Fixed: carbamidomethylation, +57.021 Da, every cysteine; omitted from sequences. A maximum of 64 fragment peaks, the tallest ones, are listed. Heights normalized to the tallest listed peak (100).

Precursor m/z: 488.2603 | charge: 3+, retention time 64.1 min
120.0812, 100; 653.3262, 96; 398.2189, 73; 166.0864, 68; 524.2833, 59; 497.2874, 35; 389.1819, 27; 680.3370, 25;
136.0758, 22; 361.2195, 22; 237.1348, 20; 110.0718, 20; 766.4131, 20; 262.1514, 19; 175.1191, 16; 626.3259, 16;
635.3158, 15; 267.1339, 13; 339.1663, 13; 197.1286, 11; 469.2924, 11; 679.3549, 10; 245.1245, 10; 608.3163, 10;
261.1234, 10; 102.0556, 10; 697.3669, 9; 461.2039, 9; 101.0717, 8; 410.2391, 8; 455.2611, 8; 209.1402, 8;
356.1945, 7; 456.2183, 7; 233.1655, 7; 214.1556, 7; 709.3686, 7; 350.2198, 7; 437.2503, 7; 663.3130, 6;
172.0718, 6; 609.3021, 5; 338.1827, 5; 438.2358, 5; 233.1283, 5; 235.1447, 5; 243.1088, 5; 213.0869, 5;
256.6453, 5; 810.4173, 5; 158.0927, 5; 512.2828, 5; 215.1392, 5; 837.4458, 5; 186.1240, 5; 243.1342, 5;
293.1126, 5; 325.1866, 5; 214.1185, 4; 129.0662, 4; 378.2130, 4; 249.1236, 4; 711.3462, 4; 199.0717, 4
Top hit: QINVGNALEYVSR
ID confidence: 0.99
Share of listed intensity explained: 49%
Backbone bonds with an ion: 10 of 12
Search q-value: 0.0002
Protein match: Collagen alpha-3(VI) chain (COL6A3, P12111)
Protein positions: 1309-1321
Neutral mass: 1461.759 Da
Stretches of unproven order: Q1-N3
Explained peaks:
101.0717	a1
102.0556	imm. E
136.0758	imm. Y
158.0927	y1-NH3
172.0718	internal GN
175.1191	y1
186.1240	internal NV-CO
214.1185	internal NV
214.1556	a2
215.1392	internal LE-CO
243.1088	internal GNA
243.1342	internal LE
245.1245	y2-NH3
262.1514	y2
293.1126	internal EY
338.1827	b3-H2O
339.1663	b3-NH3
356.1945	b3
361.2195	y3
437.2503	b4-H2O
438.2358	b4-NH3
455.2611	b4
512.2828	b5
524.2833	y4
608.3163	b6-H2O
609.3021	b6-NH3
626.3259	b6
635.3158	y5-H2O
653.3262	y5
679.3549	b7-H2O
680.3370	b7-NH3
697.3669	b7
766.4131	y6
837.4458	y7

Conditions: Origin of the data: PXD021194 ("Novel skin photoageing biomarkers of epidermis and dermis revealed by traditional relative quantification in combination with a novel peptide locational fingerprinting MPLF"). The sample material stems from Homo sapiens. Enzyme: trypsin. Data acquired on Q Exactive.